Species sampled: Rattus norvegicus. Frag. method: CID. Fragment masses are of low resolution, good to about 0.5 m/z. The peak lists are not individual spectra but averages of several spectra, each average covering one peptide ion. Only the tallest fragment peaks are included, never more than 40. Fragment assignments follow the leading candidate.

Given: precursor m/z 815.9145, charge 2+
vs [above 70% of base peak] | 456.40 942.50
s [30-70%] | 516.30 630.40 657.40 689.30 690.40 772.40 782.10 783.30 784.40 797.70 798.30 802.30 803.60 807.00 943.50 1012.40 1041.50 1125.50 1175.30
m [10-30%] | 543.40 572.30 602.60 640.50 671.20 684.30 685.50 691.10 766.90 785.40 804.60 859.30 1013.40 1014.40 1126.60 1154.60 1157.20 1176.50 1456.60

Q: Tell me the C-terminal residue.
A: Arginine, symbol R.

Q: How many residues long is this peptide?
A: Its length is 16 residues.

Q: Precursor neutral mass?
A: Using (m/z − 1.00728) × 2, the mass is 1629.814 Da.

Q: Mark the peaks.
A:
y4	456.40
y5	543.40
b6-H2O	572.30
y6	657.40
b7-H2O	671.20
b7	689.30
y7	772.40
b8-H2O	784.40
b8	802.30
parent-H2O++	807.00
b9	859.30
y9	942.50
y9 M+1	943.50
y10	1041.50
y11	1154.60
b12	1175.30
b12 M+1	1176.50
b15	1456.60

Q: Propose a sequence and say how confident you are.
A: SCASQLVLGDNSPALR
Reliability: 99%

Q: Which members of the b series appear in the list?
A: b7, b8, b9, b12 and b15.

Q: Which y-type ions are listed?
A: y4, y5, y6, y7, y9, y10 and y11.

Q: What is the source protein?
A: Aspartate aminotransferase, cytoplasmic (Got1, P13221), residues 82 to 97.